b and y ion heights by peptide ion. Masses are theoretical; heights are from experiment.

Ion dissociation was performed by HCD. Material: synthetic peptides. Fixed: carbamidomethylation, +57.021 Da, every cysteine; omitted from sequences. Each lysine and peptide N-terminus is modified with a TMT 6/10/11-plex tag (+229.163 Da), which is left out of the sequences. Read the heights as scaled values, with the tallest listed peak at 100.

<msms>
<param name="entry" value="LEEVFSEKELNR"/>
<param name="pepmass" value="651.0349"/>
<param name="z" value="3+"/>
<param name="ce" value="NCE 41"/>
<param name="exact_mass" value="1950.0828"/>
<mz>1608.843 1479.800 1350.758 1251.689 1104.621 1063.551 1017.589 934.508 888.993 847.476 831.971 804.925 775.429 740.404 710.908 700.408 675.883 626.348 601.339 552.814 531.289 509.298 472.297 444.777 402.246 343.254 289.162 175.119</mz>
<intensity>2 3 4 12 11 9 3 8 22 18 3 16 23 13 14 57 15 10 100 7 11 4 48 22 38 40 12 78</intensity>
<annotation>"y11" "y10" "y9" "y8" "y7" "b7" "y6" "b6" "b11 2+" "b5" "b10 2+" "y11 2+" "b9 2+" "y10 2+" "b8 2+" "b4" "y9 2+" "y8 2+" "b3" "y7 2+" "y4" "y6 2+" "b2" "y5 2+" "y3" "b1" "y2" "y1"</annotation>
</msms>

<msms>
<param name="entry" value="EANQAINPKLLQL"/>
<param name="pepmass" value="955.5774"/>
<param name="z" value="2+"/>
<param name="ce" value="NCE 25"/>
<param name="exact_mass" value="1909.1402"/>
<mz>1054.682 970.516 940.639 890.030 856.473 826.001 769.459 743.389 712.917 672.351 359.213</mz>
<intensity>33 50 67 100 50 100 67 33 33 33 33</intensity>
<annotation>"y7" "b7" "y6" "b12 2+" "b6" "b11 2+" "b10 2+" "b5" "b9 2+" "b4" "b1"</annotation>
</msms>

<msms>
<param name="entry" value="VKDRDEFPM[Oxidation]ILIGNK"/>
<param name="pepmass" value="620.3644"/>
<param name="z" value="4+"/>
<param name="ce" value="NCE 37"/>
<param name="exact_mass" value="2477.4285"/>
<mz>910.013 886.592 853.471 839.463 801.523 796.929 773.508 723.411 674.885 660.424 607.011 601.351 569.316 559.978 547.340 536.829 531.622 490.319 482.610 450.259 401.236 376.276 358.222 330.716</mz>
<intensity>8 3 23 20 2 60 13 8 12 61 4 6 20 16 100 6 94 17 29 6 3 14 1 2</intensity>
<annotation>"b11 2+" "y6" "b10 2+" "y12 2+" "b3" "b9 2+" "y5" "b8 2+" "b7 2+" "y4" "b11 3+" "b6 2+" "b10 3+" "y12 3+" "y3" "b5 2+" "b9 3+" "y2" "b8 3+" "b7 3+" "b6 3+" "y1" "b5 3+" "y4 2+"</annotation>
</msms>

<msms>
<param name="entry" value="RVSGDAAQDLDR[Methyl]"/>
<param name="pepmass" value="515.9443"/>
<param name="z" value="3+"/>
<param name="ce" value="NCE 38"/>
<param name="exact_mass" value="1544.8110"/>
<mz>1129.580 886.494 815.457 802.405 744.420 731.368 679.349 660.331 621.836 565.294 532.273 507.780 443.751 417.246 408.232 386.271 372.714 330.669 315.200 304.162 286.690 193.639 189.135</mz>
<intensity>1 2 2 10 4 5 12 9 2 37 16 11 13 27 13 1 100 1 2 5 1 5 50</intensity>
<annotation>"b9" "b7" "b6" "y7" "b5" "y6" "b11 2+" "y5" "b10 2+" "b9 2+" "y4" "b8 2+" "b7 2+" "y3" "b6 2+" "b1" "b5 2+" "y5 2+" "b4 2+" "y2" "b3 2+" "b1 2+" "y1"</annotation>
</msms>

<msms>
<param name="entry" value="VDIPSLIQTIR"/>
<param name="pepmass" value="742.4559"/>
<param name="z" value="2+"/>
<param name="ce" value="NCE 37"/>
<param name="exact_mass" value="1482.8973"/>
<mz>1196.709 1155.673 1095.661 1040.646 967.603 927.562 854.518 830.509 741.434 654.402 630.393 557.350 517.309 444.266 389.251 329.239 288.203 175.119</mz>
<intensity>2 21 5 45 13 51 23 3 12 2 3 31 3 100 3 19 4 23</intensity>
<annotation>"b9" "y10" "b8" "y9" "b7" "y8" "b6" "y7" "b5" "b4" "y5" "b3" "y4" "b2" "y3" "b1" "y2" "y1"</annotation>
</msms>

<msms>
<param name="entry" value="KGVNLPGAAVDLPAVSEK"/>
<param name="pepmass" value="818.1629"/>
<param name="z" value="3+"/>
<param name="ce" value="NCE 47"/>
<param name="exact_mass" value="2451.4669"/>
<mz>1124.719 1087.620 972.593 970.645 859.509 857.561 762.456 743.518 740.948 691.419 683.435 644.450 633.900 598.382 592.350 587.428 562.863 534.352 505.318 485.826 429.284 376.276 372.263 322.728 294.218</mz>
<intensity>1 1 2 10 17 35 9 8 4 14 1 10 8 22 36 14 44 4 14 39 100 30 18 7 2</intensity>
<annotation>"b7" "y8" "y7" "b5" "y6" "b4" "y5" "b3" "b11 2+" "y4" "b10 2+" "b2" "b9 2+" "b8 2+" "y3" "b1" "b7 2+" "b6 2+" "y2" "b5 2+" "b4 2+" "y1" "b3 2+" "b2 2+" "b1 2+"</annotation>
</msms>

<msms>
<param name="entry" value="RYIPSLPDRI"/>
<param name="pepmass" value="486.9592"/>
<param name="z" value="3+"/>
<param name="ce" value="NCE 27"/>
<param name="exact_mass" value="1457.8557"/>
<mz>959.588 910.536 846.503 797.452 700.399 662.419 613.367 586.337 500.283 480.297 423.755 399.229 386.271 380.239 331.713 307.187 288.203 275.171 250.645 193.639 132.102</mz>
<intensity>3 2 2 22 9 5 8 100 60 55 18 23 1 8 26 2 54 9 11 6 3</intensity>
<annotation>"b6" "y8" "b5" "y7" "y6" "b3" "y5" "b8 2+" "y4" "b6 2+" "b5 2+" "y7 2+" "b1" "b4 2+" "b3 2+" "y5 2+" "y2" "b2 2+" "y4 2+" "b1 2+" "y1"</annotation>
</msms>

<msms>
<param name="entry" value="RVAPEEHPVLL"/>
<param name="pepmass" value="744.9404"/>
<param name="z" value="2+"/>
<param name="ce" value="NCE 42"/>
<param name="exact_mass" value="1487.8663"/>
<mz>1048.574 911.515 782.472 622.851 573.317 556.377 524.790 485.340 456.261 441.307 391.740 386.271 344.254 245.186</mz>
<intensity>24 73 26 9 27 7 100 4 56 5 14 13 11 14</intensity>
<annotation>"b7" "b6" "b5" "b9 2+" "b8 2+" "b3" "b7 2+" "b2" "b6 2+" "y4" "b5 2+" "b1" "y3" "y2"</annotation>
</msms>

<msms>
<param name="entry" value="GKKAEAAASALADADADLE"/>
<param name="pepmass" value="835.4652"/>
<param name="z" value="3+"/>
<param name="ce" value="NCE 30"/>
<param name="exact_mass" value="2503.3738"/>
<mz>1122.626 1065.112 1029.594 972.080 936.562 879.048 843.529 786.987 751.469 707.953 672.434 636.916 601.397 536.876 447.209 376.171 261.145 148.060</mz>
<intensity>57 12 43 19 74 45 83 100 45 33 26 10 17 2 2 5 57 26</intensity>
<annotation>"b17 2+" "b16 2+" "b15 2+" "b14 2+" "b13 2+" "b12 2+" "b11 2+" "b10 2+" "b9 2+" "b8 2+" "b7 2+" "b6 2+" "b5 2+" "b4 2+" "y4" "y3" "y2" "y1"</annotation>
</msms>

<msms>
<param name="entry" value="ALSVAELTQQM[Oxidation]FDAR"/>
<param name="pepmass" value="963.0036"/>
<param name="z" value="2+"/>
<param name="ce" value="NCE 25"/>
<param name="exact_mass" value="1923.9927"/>
<mz>1750.888 1679.851 1624.800 1564.824 1511.716 1424.684 1417.756 1325.615 1270.720 1254.578 1142.662 1125.536 1014.603 1012.452 913.556 911.404 800.472 783.345 671.429 655.287 600.392 508.251 501.323 414.291 361.183 301.207 246.156 175.119</mz>
<intensity>2 23 7 2 14 8 4 23 9 10 7 13 16 16 28 8 31 6 23 5 34 5 22 32 6 26 100 12</intensity>
<annotation>"b14" "b13" "y14" "b12" "y13" "y12" "b11" "y11" "b10" "y10" "b9" "y9" "b8" "y8" "b7" "y7" "b6" "y6" "b5" "y5" "b4" "y4" "b3" "b2" "y3" "b1" "y2" "y1"</annotation>
</msms>

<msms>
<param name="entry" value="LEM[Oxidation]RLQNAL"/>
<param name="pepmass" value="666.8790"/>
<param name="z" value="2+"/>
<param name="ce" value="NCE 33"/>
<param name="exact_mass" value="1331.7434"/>
<mz>1016.576 990.504 861.461 714.426 619.332 601.332 565.813 508.792 472.297 445.241 444.762 388.220 343.254 317.182 203.139 132.102</mz>
<intensity>4 20 26 20 8 76 58 19 100 8 11 19 63 12 19 8</intensity>
<annotation>"b6" "y8" "y7" "y6" "b3" "b8 2+" "b7 2+" "b6 2+" "b2" "y4" "b5 2+" "b4 2+" "b1" "y3" "y2" "y1"</annotation>
</msms>

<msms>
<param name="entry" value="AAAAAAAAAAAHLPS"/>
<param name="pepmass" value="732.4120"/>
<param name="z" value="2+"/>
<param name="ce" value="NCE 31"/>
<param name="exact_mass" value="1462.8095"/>
<mz>1011.578 940.541 869.504 798.467 727.430 679.891 656.393 631.364 585.356 574.822 524.283 514.319 453.246 316.187 203.103</mz>
<intensity>17 6 4 3 3 1 2 95 1 100 1 1 3 3 3</intensity>
<annotation>"b11" "b10" "b9" "b8" "b7" "b14 2+" "b6" "b13 2+" "b5" "b12 2+" "y5" "b4" "y4" "y3" "y2"</annotation>
</msms>

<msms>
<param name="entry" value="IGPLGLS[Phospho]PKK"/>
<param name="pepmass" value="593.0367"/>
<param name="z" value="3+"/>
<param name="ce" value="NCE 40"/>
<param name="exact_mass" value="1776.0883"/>
<mz>830.586 780.518 717.928 701.417 667.434 610.413 415.797 400.276 376.276 367.270 343.254</mz>
<intensity>4 4 1 1 11 7 100 16 25 1 32</intensity>
<annotation>"y3" "b6" "y9 2+" "b9 2+" "b5" "b4" "y3 2+" "b2" "y1" "y2 2+" "b1"</annotation>
</msms>

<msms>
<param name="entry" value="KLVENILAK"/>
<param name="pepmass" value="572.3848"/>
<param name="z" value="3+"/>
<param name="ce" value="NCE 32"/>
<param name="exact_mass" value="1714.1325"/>
<mz>1268.834 1155.750 1128.719 1042.666 1015.635 928.623 916.567 799.581 787.524 700.512 673.481 670.439 634.921 587.428 578.379 560.397 521.837 464.815 447.313 400.294 376.276 350.760 294.218</mz>
<intensity>2 1 2 5 2 3 11 1 17 2 12 14 41 4 100 71 83 39 55 36 23 14 8</intensity>
<annotation>"b7" "b6" "y8" "b5" "y7" "b4" "y6" "b3" "y5" "b2" "y4" "b8 2+" "b7 2+" "b1" "b6 2+" "y3" "b5 2+" "b4 2+" "y2" "b3 2+" "y1" "b2 2+" "b1 2+"</annotation>
</msms>